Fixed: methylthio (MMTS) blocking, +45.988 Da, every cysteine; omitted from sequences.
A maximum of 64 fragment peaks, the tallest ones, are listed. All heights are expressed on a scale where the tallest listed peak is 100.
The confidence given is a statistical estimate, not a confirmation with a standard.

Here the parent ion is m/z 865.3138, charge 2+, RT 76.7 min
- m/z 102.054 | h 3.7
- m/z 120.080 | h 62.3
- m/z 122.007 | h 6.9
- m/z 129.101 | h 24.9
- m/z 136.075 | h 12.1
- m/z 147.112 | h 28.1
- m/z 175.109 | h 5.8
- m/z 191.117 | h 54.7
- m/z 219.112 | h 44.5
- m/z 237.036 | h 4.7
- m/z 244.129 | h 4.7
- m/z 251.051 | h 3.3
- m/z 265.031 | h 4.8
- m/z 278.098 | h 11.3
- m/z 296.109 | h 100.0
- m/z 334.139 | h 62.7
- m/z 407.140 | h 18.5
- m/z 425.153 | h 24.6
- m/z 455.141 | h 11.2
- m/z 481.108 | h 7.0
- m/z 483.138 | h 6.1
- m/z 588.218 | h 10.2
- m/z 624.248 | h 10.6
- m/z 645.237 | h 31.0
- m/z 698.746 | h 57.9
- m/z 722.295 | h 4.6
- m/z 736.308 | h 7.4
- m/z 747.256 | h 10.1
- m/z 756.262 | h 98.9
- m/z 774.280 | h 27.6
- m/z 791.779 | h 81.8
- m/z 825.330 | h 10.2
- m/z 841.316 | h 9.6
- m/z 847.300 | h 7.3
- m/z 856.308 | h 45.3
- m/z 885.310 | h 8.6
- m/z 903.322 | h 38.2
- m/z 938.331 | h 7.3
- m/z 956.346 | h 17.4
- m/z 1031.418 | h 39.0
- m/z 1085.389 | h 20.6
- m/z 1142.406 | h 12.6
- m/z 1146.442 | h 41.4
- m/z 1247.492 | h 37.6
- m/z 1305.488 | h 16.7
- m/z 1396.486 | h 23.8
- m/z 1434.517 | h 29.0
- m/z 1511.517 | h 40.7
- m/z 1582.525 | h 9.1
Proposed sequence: FADCTDKEEGYECK, 99%
Elemental formula: C70H104N16O27S4
Share of listed intensity explained: 95%
Residues whose order the peaks leave open: none
Fragment matches:
- m/z 102.054 | h 3.7 | annotation Imm-E
- m/z 120.080 | h 62.3 | annotation Imm-F
- m/z 122.007 | h 6.9 | annotation unassigned
- m/z 129.101 | h 24.9 | annotation y1-H2O
- m/z 136.075 | h 12.1 | annotation Imm-Y
- m/z 147.112 | h 28.1 | annotation y1
- m/z 175.109 | h 5.8 | annotation unassigned
- m/z 191.117 | h 54.7 | annotation a2
- m/z 219.112 | h 44.5 | annotation b2
- m/z 237.036 | h 4.7 | annotation DC-CO internal
- m/z 244.129 | h 4.7 | annotation DK internal
- m/z 251.051 | h 3.3 | annotation CT internal
- m/z 265.031 | h 4.8 | annotation DC internal
- m/z 278.098 | h 11.3 | annotation y2-H2O
- m/z 296.109 | h 100.0 | annotation y2
- m/z 334.139 | h 62.7 | annotation b3
- m/z 407.140 | h 18.5 | annotation y3-H2O
- m/z 425.153 | h 24.6 | annotation y3
- m/z 455.141 | h 11.2 | annotation a4
- m/z 481.108 | h 7.0 | annotation DCTD internal
- m/z 483.138 | h 6.1 | annotation b4
- m/z 588.218 | h 10.2 | annotation y4
- m/z 624.248 | h 10.6 | annotation y10++
- m/z 645.237 | h 31.0 | annotation y5
- m/z 698.746 | h 57.9 | annotation y11++
- m/z 722.295 | h 4.6 | annotation unassigned
- m/z 736.308 | h 7.4 | annotation unassigned
- m/z 747.256 | h 10.1 | annotation y12-H2O++
- m/z 756.262 | h 98.9 | annotation y12++
- m/z 774.280 | h 27.6 | annotation y6
- m/z 791.779 | h 81.8 | annotation y13++
- m/z 825.330 | h 10.2 | annotation unassigned
- m/z 841.316 | h 9.6 | annotation unassigned
- m/z 847.300 | h 7.3 | annotation unassigned
- m/z 856.308 | h 45.3 | annotation precursor-H2O++
- m/z 885.310 | h 8.6 | annotation y7-H2O
- m/z 903.322 | h 38.2 | annotation y7
- m/z 938.331 | h 7.3 | annotation b8-H2O
- m/z 956.346 | h 17.4 | annotation b8
- m/z 1031.418 | h 39.0 | annotation y8
- m/z 1085.389 | h 20.6 | annotation b9
- m/z 1142.406 | h 12.6 | annotation b10
- m/z 1146.442 | h 41.4 | annotation y9
- m/z 1247.492 | h 37.6 | annotation y10
- m/z 1305.488 | h 16.7 | annotation b11
- m/z 1396.486 | h 23.8 | annotation y11
- m/z 1434.517 | h 29.0 | annotation b12
- m/z 1511.517 | h 40.7 | annotation y12
- m/z 1582.525 | h 9.1 | annotation unassigned

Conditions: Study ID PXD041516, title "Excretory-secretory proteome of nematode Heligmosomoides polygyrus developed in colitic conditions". The specimen is from Heligmosomoides polygyrus bakeri. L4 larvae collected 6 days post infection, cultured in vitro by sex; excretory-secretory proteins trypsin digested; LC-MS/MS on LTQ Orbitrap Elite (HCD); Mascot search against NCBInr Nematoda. Sample details: material: excretory-secretory products; time: L4 stage (6 days post infection). The digesting enzyme was trypsin. Run on LTQ Orbitrap Elite.